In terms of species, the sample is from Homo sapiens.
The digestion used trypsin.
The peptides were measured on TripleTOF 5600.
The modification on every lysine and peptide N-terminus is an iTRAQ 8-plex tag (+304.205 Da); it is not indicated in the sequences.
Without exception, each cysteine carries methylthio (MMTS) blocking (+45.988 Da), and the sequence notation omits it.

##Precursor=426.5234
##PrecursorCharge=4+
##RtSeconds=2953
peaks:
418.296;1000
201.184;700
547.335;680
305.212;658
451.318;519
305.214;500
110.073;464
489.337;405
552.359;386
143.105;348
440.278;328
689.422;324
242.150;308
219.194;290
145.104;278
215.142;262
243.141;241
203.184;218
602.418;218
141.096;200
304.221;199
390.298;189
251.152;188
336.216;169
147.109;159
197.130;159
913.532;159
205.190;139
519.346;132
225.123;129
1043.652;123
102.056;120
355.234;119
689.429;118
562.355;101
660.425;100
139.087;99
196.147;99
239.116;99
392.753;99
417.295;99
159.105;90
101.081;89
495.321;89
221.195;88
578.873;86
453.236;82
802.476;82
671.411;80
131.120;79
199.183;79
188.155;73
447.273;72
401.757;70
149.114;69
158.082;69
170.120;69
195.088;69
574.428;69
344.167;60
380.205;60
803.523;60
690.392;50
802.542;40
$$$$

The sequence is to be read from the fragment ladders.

The precursor at m/z 426.5234, charge 4+, has a neutral mass of 1702.064 Da.

The y series is read from the C-terminus and starts from water plus a proton (19.018):
y1 451.318: +432.300 = K(+304.21)
y2 552.359: +101.041 = T
y3 689.422: +137.063 = H
y? 1043.652: +354.230 = a gap, not read here
From the last y ion to the intact peptide (MH+): 659.42 = a gap, not read here

b ladder from the N-terminus, baseline proton = 1.007:
b1 418.296: +417.289 = L/I with the terminal +304.21
b2 547.335: +129.039 = E
b3 660.425: +113.090 = L/I

Partial sequence: LEL(354.230 Da)HTK. Each L may be isoleucine.

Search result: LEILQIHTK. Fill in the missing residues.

354.230 = LQI (calculated 354.227)
Whole peptide: calculated 1702.060 Da, measured 1702.064.

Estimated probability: 0.99
Fragment matches: 418.296 (b1) | 547.335 (b2) | 305.212 (tag ion) | 451.318 (y1) | 110.073 (imm. H) | 552.359 (y2) | 689.422 (y3) | 390.298 (a1) | 336.216 (y3-H2O++) | 913.532 (y5-NH3) | 519.346 (a2) | 1043.652 (y6) | 102.056 (imm. E) | 355.234 (int ILQ) | 660.425 (b3) | 392.753 (y4-H2O++) | 578.873 (y7++) | 671.411 (y3-H2O) | 401.757 (y4++)